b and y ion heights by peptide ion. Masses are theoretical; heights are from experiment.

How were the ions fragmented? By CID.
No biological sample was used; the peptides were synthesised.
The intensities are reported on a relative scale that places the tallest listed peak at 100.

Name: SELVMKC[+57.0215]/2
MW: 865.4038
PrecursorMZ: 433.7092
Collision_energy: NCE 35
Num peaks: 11
179.048 13 y1
217.082 62 b2
307.143 11 y2
325.672 7 y5 2+
330.166 45 b3
390.193 2 y6 2+
438.184 17 y3
537.252 57 y4
560.275 12 b5
650.336 100 y5
688.370 12 b6

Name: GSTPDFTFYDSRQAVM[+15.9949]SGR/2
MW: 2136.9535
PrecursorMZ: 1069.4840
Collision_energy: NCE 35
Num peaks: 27
504.256 10 y9 2+
565.276 1 y5
605.257 3 b6
636.313 2 y6
643.301 1 y11 2+
687.802 2 b12 2+
706.304 1 b7
716.836 1 y12 2+
764.372 3 y7
767.359 3 y13 2+
787.350 8 b14 2+
840.894 100 y14 2+
853.373 2 b8
910.401 1 b16 2+
946.933 6 y16 2+
997.457 5 y17 2+
1007.505 66 y9
1016.436 16 b9
1040.973 4 y18 2+
1122.532 1 y10
1131.463 21 b10
1374.596 4 b12
1432.664 1 y12
1502.655 2 b13
1573.692 2 b14
1672.760 4 b15
1963.849 1 b18

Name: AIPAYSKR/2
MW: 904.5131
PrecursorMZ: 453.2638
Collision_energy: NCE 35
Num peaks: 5
185.128 2 b2
361.203 100 y6 2+
553.309 3 y4
624.346 1 y5
721.399 12 y6

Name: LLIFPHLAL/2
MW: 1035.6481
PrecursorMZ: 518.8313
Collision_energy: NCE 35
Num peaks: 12
227.175 33 b2
340.259 16 b3
405.747 17 y7 2+
453.282 21 y4
462.289 5 y8 2+
487.328 10 b4
550.335 19 y5
697.403 47 y6
810.487 100 y7
834.524 2 b7
905.561 5 b8
923.571 4 y8

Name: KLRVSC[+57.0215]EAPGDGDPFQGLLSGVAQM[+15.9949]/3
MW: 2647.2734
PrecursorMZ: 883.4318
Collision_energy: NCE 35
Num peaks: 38
294.112 4 y2
365.149 10 y3
398.287 1 b3
437.234 4 b7 2+
464.217 3 y4
472.753 30 b8 2+
521.239 5 y5
549.790 2 b10 2+
584.388 1 b5
607.303 21 b11 2+
608.271 16 y6
635.814 3 b12 2+
693.328 51 b13 2+
721.355 11 y7
741.854 2 b14 2+
744.419 2 b6
815.388 16 b15 2+
834.439 3 y8
873.461 3 b7
891.460 4 y9
907.928 4 b17 2+
944.498 17 b8
964.470 32 b18 2+
1019.519 4 y10
1021.012 46 b19 2+
1064.528 20 b20 2+
1093.039 11 b21 2+
1098.572 2 b10
1142.573 100 b22 2+
1166.587 1 y11
1178.092 86 b23 2+
1213.599 3 b11
1242.121 92 b24 2+
1263.640 15 y12
1378.667 1 y13
1385.648 3 b13
1435.689 5 y14
1704.790 12 y17

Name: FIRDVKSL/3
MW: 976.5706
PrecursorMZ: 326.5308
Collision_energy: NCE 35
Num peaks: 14
132.102 4 y1
209.134 2 b3 2+
219.134 4 y2
261.160 6 b2
266.648 9 b4 2+
316.182 2 b5 2+
347.229 5 y3
359.216 78 y6 2+
380.229 6 b6 2+
415.758 100 y7 2+
423.745 8 b7 2+
446.297 4 y4
532.288 4 b4
631.356 1 b5

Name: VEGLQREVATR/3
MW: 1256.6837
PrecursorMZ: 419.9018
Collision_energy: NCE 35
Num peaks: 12
229.118 18 b2
347.204 6 y3
366.212 3 y6 2+
399.224 3 b4
406.717 3 b7 2+
430.241 7 y7 2+
446.272 2 y4
456.251 2 b8 2+
486.783 2 y8 2+
491.769 3 b9 2+
515.294 100 y9 2+
579.815 37 y10 2+

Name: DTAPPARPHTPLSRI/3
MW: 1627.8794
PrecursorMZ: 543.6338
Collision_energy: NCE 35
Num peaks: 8
217.082 5 b2
293.190 5 y5 2+
472.241 43 b9 2+
522.765 14 b10 2+
585.372 18 y5
622.865 32 y11 2+
671.391 100 y12 2+
706.910 45 y13 2+

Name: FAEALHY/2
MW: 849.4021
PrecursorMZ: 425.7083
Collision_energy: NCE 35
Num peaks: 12
182.081 13 y1
219.113 47 b2
319.140 6 y2
335.171 6 b6 2+
348.155 10 b3
419.193 4 b4
432.224 4 y3
503.261 22 y4
532.277 2 b5
632.304 100 y5
669.336 9 b6
703.341 14 y6

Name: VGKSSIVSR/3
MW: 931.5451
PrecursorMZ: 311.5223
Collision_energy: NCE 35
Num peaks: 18
157.097 1 b2
175.119 6 y1
181.113 24 y3 2+
186.616 3 b4 2+
230.132 1 b5 2+
237.655 4 y4 2+
262.151 51 y2
285.192 3 b3
286.674 30 b6 2+
336.208 11 b7 2+
361.219 100 y3
372.224 3 b4
379.724 4 b8 2+
388.735 5 y7 2+
417.246 72 y8 2+
459.256 5 b5
474.303 1 y4
572.340 15 b6

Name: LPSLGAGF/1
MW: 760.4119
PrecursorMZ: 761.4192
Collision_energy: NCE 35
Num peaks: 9
298.176 6 b3
351.166 10 y4
411.260 14 b4
464.250 6 y5
468.282 23 b5
539.319 100 b6
551.282 5 y6
596.340 98 b7
648.335 10 y7

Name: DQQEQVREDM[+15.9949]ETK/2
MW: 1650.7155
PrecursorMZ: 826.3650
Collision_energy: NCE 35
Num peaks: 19
248.160 12 y2
501.194 12 b4
524.238 50 y4
576.272 12 y9 2+
629.253 4 b5
639.265 12 y5
704.822 21 y11 2+
728.321 38 b6
768.308 12 y6
768.852 100 y12 2+
884.422 8 b7
924.409 17 y7
1013.465 17 b8
1023.478 12 y8
1128.492 88 b9
1151.536 8 y9
1275.527 12 b10
1404.570 38 b11
1505.617 8 b12

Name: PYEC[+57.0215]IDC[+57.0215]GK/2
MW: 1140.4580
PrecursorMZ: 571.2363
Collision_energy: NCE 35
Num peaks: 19
204.134 4 y2
240.100 6 y4 2+
261.123 25 b2
296.642 3 y5 2+
364.165 57 y3
376.657 6 y6 2+
390.166 25 b3
441.178 7 y7 2+
479.192 32 y4
522.710 21 y8 2+
550.197 74 b4
592.276 23 y5
663.281 16 b5
752.307 53 y6
778.308 44 b6
881.349 100 y7
938.338 4 b7
995.360 13 b8
1044.412 24 y8